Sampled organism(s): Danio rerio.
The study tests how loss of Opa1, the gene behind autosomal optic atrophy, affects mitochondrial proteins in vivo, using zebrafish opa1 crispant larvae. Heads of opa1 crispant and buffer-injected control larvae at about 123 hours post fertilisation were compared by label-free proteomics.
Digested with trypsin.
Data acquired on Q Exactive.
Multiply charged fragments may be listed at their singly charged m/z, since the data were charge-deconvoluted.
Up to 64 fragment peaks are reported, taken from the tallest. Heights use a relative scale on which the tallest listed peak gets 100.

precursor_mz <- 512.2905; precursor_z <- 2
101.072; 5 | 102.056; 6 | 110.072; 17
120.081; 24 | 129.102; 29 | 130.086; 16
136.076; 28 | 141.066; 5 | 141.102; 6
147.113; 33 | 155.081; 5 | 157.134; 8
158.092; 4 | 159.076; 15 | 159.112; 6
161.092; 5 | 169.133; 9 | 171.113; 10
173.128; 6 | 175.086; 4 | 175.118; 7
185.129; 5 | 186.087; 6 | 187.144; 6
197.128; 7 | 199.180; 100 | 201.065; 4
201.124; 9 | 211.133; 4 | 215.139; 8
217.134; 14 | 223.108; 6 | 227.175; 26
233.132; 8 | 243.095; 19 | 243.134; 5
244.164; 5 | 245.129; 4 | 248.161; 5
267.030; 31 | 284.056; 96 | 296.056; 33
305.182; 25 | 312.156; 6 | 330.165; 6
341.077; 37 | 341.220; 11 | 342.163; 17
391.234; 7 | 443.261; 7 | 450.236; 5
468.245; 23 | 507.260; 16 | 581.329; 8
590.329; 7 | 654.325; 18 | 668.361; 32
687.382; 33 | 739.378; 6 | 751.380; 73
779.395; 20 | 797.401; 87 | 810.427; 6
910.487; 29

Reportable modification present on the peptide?
No modifications to list.

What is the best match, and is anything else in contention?
LLESLYGTK 0.99

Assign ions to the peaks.
102.06 is imm. E, 129.10 is y1-H2O, 130.09 is y1-NH3, 136.08 is imm. Y, 147.11 is y1, 199.18 is a2, 227.18 is b2, 248.16 is y2, 305.18 is y3, 312.16 is internal LES-H2O, 330.17 is internal LES, 450.24 is y4-H2O, 468.25 is y4, 581.33 is y5, 668.36 is y6, 779.40 is y7-H2O, 797.40 is y7, 910.49 is y8

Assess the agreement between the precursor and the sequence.
The calculated m/z comes out at 512.2897, for an error of +1.6 ppm.

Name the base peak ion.
Identity of m/z 199.180: a2 - the first 2 residues (LL), charge 1+, minus CO.

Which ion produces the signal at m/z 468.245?
The peak at m/z 468.245 is y4: the last 4 residues (YGTK), charge 1+.